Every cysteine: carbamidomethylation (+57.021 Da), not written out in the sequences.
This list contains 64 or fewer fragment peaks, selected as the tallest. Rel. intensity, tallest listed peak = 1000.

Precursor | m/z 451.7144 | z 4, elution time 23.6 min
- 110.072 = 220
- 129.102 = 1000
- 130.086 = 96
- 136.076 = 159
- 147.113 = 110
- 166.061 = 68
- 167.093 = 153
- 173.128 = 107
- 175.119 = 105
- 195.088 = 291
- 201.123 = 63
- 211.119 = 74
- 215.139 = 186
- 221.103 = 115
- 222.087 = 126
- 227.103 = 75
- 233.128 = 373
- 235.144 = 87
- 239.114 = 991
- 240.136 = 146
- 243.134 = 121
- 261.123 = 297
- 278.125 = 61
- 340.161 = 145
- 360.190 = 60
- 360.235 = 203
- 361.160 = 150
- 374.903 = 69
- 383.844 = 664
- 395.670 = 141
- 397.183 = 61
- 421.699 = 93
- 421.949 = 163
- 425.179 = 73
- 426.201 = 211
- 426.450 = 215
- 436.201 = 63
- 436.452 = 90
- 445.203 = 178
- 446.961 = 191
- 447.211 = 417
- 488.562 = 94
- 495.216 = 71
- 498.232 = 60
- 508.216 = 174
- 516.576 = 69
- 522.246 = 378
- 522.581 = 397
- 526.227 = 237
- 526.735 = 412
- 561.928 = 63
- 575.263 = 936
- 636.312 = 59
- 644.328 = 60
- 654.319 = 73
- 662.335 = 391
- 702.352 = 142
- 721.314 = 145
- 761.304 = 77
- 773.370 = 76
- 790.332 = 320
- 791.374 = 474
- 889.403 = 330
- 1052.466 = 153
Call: THTGERPFKCPECGK
Estimated confidence: 0.50
Alternative assignments: THTGEKPYLCPQCGR (0.05)
Another sequence also explains some of the peaks.
Observed mass: 1802.828 Da
Assigned peaks, assuming the first: y1-H2O 129.102, b2 239.114, p-H2O^4+ 447.211, y13^3+ 522.581, b5 526.227, Imm-H 110.072, y14^4+ 426.450, b5-H2O 508.216, b3 340.161, b2-H2O 221.103, y1 147.113, y1-NH3 130.086, a2 211.119, int HTGE 425.179, int FKC 436.201, b4 397.183, a5 498.232

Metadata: The sample was taken from Homo sapiens. Protease used: trypsin. Fragment ions were generated by HCD.